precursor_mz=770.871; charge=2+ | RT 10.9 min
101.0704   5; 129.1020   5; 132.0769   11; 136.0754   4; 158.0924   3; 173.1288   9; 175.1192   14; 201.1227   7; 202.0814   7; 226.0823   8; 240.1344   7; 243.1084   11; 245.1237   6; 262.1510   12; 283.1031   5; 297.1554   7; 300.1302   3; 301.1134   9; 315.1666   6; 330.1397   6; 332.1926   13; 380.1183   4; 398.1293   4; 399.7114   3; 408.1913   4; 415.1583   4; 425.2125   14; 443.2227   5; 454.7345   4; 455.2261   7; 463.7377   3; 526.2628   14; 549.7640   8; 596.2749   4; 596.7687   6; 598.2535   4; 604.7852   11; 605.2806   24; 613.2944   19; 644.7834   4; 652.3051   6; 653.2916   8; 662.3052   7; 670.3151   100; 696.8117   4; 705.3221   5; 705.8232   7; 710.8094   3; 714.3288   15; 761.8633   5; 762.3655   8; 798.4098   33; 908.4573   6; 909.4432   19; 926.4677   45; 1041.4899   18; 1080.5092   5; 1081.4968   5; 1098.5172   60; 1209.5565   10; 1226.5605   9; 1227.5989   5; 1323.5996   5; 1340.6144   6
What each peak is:
175.1192 y1 +R
262.1510 y2 +S
425.2125 y3 +Y
526.2628 y4 +T
613.2944 y5 +S
670.3151 y6 +G
798.4098 y7 +K
399.7114 y7(2+)
926.4677 y8 +Q
463.7377 y8(2+)
1041.4899 y9 +D
1098.5172 y10 +G
549.7640 y10(2+)
1340.6144 y12 +NQ
714.3288 y13(2+) +S
201.1227 b2 +LS
315.1666 b3 +N
443.2227 b4 +Q
158.0924 y1-NH3
245.1237 y2-NH3
408.1913 y3-NH3
596.2749 y5-NH3
652.3051 y6-H2O
653.2916 y6-NH3
908.4573 y8-H2O
909.4432 y8-NH3
454.7345 y8-H2O(2+)
455.2261 y8-NH3(2+)
1080.5092 y10-H2O
1081.4968 y10-NH3
1209.5565 y11-NH3
604.7852 y11-H2O(2+)
605.2806 y11-NH3(2+)
1323.5996 y12-NH3
662.3052 y12-NH3(2+)
705.3221 y13-H2O(2+)
705.8232 y13-NH3(2+)
297.1554 b3-H2O
598.2535 b6-NH3
173.1288 a2
761.8633 p-H2O(2+)
762.3655 p-NH3(2+)
202.0814 int SN
243.1084 int NQ
300.1302 int NQG
301.1134 int QGD
330.1397 int SNQ
415.1583 int NQGD
101.0704 immonium Q
136.0754 immonium Y
Top hit: LSNQGDQKGSTYSR
ID confidence: secure
Modifications: none | Share of listed intensity explained: 87%

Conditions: How were the ions fragmented? By HCD. Origin: chemical peptide synthesis.